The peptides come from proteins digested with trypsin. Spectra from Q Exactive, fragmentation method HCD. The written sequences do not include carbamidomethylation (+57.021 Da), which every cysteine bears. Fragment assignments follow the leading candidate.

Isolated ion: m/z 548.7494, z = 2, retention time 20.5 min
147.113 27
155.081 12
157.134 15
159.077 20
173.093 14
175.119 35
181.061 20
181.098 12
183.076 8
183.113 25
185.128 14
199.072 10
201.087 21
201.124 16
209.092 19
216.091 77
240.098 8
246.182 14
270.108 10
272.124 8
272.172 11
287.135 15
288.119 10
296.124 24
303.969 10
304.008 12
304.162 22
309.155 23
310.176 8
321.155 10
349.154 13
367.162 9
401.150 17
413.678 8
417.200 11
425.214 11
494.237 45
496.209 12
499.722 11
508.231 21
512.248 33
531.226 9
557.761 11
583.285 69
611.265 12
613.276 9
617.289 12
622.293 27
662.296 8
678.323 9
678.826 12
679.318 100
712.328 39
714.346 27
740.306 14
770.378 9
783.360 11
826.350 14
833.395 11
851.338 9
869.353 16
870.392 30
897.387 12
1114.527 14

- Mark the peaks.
  175.119,y1
209.092,b2-H2O
270.108,internal SAE-H2O
288.119,internal SAE
296.124,b3-H2O
321.155,y2-NH3
367.162,b4-H2O
425.214,y3
494.237,y4-H2O
496.209,b5-H2O
512.248,y4
583.285,y5
712.328,y6
783.360,y7
870.392,y8

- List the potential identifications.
    EPSAEASSYR (secure)
Probable co-eluting peptide: EAAM[Oxidation]GQGFDR [z=2] - b2 201.087, b3 272.124, y5 622.293, y6 679.318, y7 826.350, y8 897.387